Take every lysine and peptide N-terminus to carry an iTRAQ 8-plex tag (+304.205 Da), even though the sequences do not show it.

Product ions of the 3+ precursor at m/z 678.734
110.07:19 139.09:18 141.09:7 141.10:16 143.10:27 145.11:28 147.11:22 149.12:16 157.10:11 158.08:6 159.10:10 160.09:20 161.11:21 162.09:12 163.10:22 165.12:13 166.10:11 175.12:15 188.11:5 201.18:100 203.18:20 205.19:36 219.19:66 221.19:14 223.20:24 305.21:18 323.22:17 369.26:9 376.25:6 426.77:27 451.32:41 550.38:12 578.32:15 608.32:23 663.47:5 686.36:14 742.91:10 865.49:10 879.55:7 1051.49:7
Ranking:
1. KDTSDSELVK	0.99
Modifications: only the fixed ones; Elemental formula: C67[13C]21H152N21[15N]3O29; Calculated monoisotopic mass: 2033.1773 Da; Matched intensity: 20%; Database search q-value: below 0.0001; Species: Acanthochromis polyacanthus; Residues the ladder does not order: T3-D5, S6-E7
Fragment matches:
305.21,tag ion
369.26,b1²⁺
426.77,b2²⁺
451.32,y1
550.38,y2
578.32,b5²⁺
663.47,y3
686.36,b7²⁺
742.91,b8²⁺
879.55,y5

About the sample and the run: Sample: Acanthochromis polyacanthus. Recorded for this sample: material: whole brain; time: juvenile, 5 weeks old; extract: protein, tryptic peptides, SCX fractionated; mixed channels: control and elevated CO2 (short-term, long-term, inter-generational) for sensitive and tolerant parental phenotypes. The digestion used trypsin. The measurements were made on Q Exactive HF.